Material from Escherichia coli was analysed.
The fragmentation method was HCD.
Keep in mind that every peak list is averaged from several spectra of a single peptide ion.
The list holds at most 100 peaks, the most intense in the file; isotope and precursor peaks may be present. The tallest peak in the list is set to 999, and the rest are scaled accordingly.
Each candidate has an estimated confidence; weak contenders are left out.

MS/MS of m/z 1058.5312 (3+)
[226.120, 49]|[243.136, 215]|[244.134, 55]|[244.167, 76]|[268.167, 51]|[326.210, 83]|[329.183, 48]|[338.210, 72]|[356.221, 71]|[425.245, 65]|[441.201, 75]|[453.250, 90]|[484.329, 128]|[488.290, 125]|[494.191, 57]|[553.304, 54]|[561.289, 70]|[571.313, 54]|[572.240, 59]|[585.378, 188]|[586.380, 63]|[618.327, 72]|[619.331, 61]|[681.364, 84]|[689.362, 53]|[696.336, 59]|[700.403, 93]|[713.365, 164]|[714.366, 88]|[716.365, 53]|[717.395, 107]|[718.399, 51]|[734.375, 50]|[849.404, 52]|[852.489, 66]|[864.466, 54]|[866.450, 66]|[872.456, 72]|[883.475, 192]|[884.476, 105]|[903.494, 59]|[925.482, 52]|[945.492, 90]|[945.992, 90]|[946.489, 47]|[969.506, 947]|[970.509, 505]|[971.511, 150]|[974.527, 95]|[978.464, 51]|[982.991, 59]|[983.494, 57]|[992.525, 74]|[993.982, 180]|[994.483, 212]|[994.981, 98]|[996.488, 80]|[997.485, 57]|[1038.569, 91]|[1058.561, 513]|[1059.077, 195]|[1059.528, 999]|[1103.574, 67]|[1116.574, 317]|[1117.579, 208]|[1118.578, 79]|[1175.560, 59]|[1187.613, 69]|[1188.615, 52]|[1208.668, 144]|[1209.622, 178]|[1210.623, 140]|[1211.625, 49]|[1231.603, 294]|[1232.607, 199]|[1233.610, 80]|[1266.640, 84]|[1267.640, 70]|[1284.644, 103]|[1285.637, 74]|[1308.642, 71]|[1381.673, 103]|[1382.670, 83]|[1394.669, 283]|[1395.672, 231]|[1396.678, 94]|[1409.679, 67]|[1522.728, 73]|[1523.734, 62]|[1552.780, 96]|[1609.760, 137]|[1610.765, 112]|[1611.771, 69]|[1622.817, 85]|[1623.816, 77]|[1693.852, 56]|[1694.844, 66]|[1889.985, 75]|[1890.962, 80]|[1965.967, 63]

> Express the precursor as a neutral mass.
Using (m/z − 1.00728) × 3, the mass is 3172.572 Da.

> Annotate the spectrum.
268.17 is PVA internal, 618.33 is b6, 689.36 is y5, 717.40 is b7, 718.40 is b7 13C, 864.47 is b8, 903.49 is y7, 945.49 is y17²⁺, 945.99 is y17²⁺ 13C, 946.49 is y17²⁺ 13C2, 974.53 is y8, 992.53 is b9, 1103.57 is y9, 1266.64 is y10, 1267.64 is y10 13C, 1284.64 is b11, 1285.64 is b11 13C, 1381.67 is b12, 1382.67 is b12 13C, 1622.82 is b15, 1623.82 is b15 13C, 1693.85 is y15, 1694.84 is y15 13C, 1889.99 is y17, 1890.96 is b18-NH3

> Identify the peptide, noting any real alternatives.
AGFKDVVFQYEPVAAGLDYEATLQEEKR, probability 0.99

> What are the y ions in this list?
y5, y7, y8, y9, y10, y15 and y17.